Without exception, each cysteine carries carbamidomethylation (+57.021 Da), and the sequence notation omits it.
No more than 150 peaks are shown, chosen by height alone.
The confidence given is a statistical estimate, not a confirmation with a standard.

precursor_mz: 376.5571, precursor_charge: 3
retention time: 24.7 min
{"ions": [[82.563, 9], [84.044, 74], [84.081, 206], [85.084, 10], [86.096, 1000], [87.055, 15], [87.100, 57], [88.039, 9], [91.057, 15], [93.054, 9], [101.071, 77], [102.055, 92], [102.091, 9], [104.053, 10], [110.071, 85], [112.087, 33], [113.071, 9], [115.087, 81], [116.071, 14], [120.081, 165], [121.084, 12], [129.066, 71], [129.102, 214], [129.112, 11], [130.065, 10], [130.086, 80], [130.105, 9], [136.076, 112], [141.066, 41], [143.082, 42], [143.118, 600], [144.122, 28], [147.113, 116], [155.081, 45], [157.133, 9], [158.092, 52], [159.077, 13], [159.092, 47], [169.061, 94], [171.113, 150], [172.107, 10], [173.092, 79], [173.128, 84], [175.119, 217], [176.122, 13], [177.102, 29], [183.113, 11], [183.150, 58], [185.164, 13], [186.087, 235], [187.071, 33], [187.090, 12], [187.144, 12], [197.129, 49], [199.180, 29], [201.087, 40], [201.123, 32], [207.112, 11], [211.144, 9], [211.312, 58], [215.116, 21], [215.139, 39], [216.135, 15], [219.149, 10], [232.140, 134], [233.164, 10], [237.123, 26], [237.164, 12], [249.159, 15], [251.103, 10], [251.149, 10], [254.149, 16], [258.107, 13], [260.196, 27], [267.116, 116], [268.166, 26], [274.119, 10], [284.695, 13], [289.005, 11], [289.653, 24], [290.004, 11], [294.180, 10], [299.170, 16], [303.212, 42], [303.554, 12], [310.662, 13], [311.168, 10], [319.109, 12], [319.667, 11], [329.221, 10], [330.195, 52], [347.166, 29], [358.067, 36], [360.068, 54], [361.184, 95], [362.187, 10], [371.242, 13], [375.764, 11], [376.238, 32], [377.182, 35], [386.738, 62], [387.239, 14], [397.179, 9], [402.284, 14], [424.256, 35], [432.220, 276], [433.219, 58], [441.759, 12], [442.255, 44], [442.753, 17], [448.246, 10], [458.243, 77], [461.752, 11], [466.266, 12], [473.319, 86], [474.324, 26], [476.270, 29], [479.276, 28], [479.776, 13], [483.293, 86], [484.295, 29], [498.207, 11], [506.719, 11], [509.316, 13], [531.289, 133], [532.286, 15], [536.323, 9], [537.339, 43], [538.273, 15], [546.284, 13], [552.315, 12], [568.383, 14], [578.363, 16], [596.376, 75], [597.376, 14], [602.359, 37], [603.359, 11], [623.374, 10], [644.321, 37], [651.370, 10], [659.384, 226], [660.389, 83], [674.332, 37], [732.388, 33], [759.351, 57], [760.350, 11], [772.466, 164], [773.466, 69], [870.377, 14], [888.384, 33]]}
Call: GLGQLGEAVKR (99%)
Calculated mass: 1126.6459 Da | Mass error: +3.2 ppm | Backbone bonds with an ion: 8 of 10 | Protein: Soluble scavenger receptor cysteine-rich domain-containing protein SSC5D (SSC5D, A1L4H1) | Protein positions: 1534-1544 | Species: Homo sapiens | Residues whose order the peaks leave open: G1-L2, G3-Q4
Ions assigned:
* 86.096 = immonium L/I
* 143.118 = a2
* 659.384 = y6
* 175.119 = y1
* 84.081 = immonium K-NH3
* 772.466 = y7
* 171.113 = b2
* 102.055 = immonium E
* 473.319 = y4
* 660.389 = y6 13C
* 101.071 = immonium Q
* 84.044 = immonium E-H2O
* 773.466 = y7 13C
* 386.738 = y7 2+
* 87.100 = immonium L/I 13C
* 158.092 = y1-NH3
* 330.195 = y6 2+
* 442.255 = y8-NH3 2+
* 303.212 = y2
* 602.359 = y5
* 112.087 = immonium R-NH3
* 479.276 = y9 2+
* 144.122 = a2 13C
* 474.324 = y4 13C
* 442.753 = y8-NH3 2+ 13C
* 299.170 = LGQ internal
* 387.239 = y7 2+ 13C
* 402.284 = y3
* 176.122 = y1 13C
* 479.776 = y9 2+ 13C
* 258.107 = GEA internal
* 441.759 = y8-H2O 2+
* 237.164 = y4 2+
* 129.112 = immonium R
* 603.359 = y5 13C
* 85.084 = immonium K-NH3 13C

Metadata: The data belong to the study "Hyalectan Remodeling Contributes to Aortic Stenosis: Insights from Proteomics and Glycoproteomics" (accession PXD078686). The material is from Homo sapiens. Human aortic valve leaflets from heart transplant donors (controls) and from patients with calcific aortic valve disease, the latter split into noncalcified and calcified regions, were profiled by extracellular matrix proteomics to study hyalectan remodelling. This dataset holds the guanidine hydrochloride (core matrisome) extracts. Recorded for this sample: material: aortic valve leaflet; extract: 4 M guanidine hydrochloride extract (core matrisome), deglycosylated. Digestion was done with trypsin. Setup: Q Exactive HF, HCD.